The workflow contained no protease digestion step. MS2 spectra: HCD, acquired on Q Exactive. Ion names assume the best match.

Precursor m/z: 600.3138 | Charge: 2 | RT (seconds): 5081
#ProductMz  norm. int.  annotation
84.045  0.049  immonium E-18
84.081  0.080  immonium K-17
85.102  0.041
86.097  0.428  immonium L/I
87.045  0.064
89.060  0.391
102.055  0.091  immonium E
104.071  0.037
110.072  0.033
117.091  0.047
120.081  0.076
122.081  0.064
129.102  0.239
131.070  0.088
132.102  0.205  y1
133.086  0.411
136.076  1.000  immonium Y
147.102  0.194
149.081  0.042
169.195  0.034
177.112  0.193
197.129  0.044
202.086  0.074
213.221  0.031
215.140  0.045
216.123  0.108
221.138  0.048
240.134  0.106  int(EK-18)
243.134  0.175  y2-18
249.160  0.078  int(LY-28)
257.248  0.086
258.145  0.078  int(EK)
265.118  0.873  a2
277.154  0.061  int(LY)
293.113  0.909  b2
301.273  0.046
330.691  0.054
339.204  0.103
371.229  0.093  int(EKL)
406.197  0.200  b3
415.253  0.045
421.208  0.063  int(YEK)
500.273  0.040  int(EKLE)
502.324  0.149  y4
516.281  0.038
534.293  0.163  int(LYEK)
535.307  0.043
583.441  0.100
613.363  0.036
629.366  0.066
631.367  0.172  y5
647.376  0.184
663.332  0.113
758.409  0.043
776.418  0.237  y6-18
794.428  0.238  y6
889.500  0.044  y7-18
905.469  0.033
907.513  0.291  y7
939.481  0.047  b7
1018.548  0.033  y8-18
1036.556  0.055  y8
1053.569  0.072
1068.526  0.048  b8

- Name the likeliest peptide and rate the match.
  1. YELYEKLEL	99%

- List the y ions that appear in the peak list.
  y1, y4, y5, y6, y7 and y8.

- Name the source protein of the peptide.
  Cyclin-dependent kinase 9 (CDK9, P50750), residues 259 to 267.

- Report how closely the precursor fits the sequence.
  Theoretical m/z 600.3134; mass error +0.7 ppm.